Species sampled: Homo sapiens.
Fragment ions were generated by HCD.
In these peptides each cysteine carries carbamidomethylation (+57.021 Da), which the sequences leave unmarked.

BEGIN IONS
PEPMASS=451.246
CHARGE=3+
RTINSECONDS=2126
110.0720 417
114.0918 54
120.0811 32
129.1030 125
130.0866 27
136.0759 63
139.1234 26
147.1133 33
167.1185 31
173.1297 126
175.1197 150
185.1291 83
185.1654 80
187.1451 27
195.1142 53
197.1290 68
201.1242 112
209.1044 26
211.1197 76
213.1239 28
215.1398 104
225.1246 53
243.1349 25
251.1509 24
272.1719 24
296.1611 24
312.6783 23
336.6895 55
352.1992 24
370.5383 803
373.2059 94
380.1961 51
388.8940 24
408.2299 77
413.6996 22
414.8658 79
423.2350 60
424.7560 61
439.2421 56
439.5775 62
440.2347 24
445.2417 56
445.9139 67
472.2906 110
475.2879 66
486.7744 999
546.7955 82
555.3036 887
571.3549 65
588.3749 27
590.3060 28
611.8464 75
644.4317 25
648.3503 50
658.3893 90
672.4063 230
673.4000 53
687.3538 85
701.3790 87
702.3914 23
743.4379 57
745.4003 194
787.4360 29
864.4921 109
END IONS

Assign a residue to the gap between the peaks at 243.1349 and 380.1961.
That is a gap of 137.0612, so it matches histidine (H) (residue mass 137.0589).

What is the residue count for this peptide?
The peptide has 11 residues.

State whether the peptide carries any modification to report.
Yes, the peptide carries acetylation on the N-terminus.

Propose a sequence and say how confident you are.
(ac)-SLHARPPQFTR
Confidence: high

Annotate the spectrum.
H immonium = 110.0720, F immonium = 120.0811, int(PP-CO) = 167.1185, y(1) = 175.1197, int(PP) = 195.1142, int(HA) = 209.1044, a(2) = 215.1398, b(2)-H2O = 225.1246, b(2) = 243.1349, int(LH) = 251.1509, a(3) = 352.1992, y(9)+++ = 370.5383, y(6)++ = 373.2059, b(3) = 380.1961, y(3) = 423.2350, p-H2O+++ = 445.2417, y(8)++ = 486.7744, y(9)-NH3++ = 546.7955, y(9)++ = 555.3036, b(5)-NH3 = 590.3060, y(10)++ = 611.8464, y(5) = 648.3503, b(6)-NH3 = 687.3538, y(6) = 745.4003